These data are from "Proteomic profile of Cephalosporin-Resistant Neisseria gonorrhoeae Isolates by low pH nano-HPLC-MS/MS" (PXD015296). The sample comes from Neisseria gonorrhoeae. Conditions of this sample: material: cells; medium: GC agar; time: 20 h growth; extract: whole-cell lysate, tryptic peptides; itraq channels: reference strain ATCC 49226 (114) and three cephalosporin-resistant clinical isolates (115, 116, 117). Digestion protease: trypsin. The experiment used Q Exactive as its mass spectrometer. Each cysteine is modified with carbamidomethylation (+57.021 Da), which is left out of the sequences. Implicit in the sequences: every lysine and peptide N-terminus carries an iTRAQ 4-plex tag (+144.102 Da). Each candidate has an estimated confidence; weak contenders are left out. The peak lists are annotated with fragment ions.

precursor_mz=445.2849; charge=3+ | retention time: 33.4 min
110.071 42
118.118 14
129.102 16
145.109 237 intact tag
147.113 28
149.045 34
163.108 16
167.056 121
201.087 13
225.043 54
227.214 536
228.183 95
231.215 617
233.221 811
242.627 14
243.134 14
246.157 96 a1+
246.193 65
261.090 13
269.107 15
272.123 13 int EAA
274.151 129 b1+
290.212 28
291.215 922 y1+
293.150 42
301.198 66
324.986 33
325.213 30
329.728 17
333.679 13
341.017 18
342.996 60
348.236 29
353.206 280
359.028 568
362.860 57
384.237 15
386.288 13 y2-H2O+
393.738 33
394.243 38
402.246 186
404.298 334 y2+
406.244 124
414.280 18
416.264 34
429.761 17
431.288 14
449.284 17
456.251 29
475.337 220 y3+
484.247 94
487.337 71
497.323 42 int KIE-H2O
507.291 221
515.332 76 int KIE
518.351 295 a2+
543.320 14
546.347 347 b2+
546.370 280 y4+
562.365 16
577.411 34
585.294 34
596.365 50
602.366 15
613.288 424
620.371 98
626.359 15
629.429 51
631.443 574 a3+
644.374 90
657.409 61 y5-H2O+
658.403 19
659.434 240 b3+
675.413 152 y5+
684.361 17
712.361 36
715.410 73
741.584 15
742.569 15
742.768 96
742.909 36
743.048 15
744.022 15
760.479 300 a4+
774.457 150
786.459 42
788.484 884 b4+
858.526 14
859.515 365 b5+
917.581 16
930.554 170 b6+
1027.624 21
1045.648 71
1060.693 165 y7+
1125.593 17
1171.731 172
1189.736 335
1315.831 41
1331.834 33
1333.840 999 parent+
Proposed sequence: EKIEAALK (99%)
Modified residues: only the fixed ones; Chemical formula: C52[13C]9H108N13[15N]3O16; Precursor mass error: -1.0 ppm; Bond coverage: 7 of 7; Protein: Chaperone protein DnaK (dnaK, Q5F6W5); Protein positions: 564-571; Protein's organism: Neisseria gonorrhoeae; Residues whose order the peaks leave open: none